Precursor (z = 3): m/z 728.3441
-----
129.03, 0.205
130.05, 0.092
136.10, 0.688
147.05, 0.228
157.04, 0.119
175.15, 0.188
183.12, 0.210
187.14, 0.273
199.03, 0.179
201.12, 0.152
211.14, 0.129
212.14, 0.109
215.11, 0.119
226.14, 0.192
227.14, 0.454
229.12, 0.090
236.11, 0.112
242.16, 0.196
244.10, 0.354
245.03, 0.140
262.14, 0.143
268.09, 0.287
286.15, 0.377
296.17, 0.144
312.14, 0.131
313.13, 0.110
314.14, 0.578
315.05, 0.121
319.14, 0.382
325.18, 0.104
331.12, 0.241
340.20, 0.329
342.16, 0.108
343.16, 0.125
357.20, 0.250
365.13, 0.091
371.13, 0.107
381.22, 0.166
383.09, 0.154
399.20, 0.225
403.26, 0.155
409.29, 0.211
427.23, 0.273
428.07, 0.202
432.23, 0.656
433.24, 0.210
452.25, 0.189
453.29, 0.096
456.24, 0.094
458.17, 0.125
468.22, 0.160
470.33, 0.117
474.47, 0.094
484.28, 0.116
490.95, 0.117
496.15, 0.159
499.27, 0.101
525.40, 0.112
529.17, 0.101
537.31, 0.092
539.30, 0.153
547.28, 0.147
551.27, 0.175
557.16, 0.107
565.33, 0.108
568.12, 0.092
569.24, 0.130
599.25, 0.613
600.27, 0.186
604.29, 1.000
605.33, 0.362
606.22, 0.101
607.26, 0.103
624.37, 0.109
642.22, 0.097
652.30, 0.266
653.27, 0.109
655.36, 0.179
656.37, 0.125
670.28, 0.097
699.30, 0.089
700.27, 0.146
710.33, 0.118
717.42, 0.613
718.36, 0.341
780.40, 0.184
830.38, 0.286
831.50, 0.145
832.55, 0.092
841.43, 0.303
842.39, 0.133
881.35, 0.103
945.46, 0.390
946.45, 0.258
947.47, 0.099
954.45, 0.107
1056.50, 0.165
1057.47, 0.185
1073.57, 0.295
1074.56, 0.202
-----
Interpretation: SSSS[Phospho]PELQTLQDILGDLGDK (weak, 40%) / SSS[Phospho]SPELQTLQDILGDLGDK (weak, 40%) / SS[Phospho]SSPELQTLQDILGDLGDK (very weak, 10%) / S[Phospho]SSSPELQTLQDILGDLGDK (very weak, 5%)
The peaks do not settle the modification site.
Protein match: Tuberin (Tsc2, Q61037)
Protein's organism: Mus musculus
Observed mass: 2182.010 Da
Peak labels for the first candidate: 147.05 [y(1)], 262.14 [y(2)], 319.14 [y(3)], 432.23 [y(4)], 547.28 [y(5)], 604.29 [y(6)], 717.42 [y(7)], 830.38 [y(8)], 945.46 [y(9)], 1073.57 [y(10)], 537.31 [y(10) 2+], 157.04 [b(2)-H2O], 331.12 [b(4)-H3PO4], 557.16 [b(6)-H3PO4], 670.28 [b(7)-H3PO4], 244.10 [b(3)-H2O or y(2)-H2O], 699.30 [y(7)-H2O or y(13)-H2O 2+], 433.24 [y(4) isotope], 605.33 [y(6) isotope], 718.36 [y(7) isotope], 831.50 [y(8) isotope], 946.45 [y(9) isotope], 1074.56 [y(10) isotope]

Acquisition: Sampled organism(s): Mus musculus. The instrument was Orbitrap Fusion Lumos. Fragment m/z values are accurate only to about 0.5.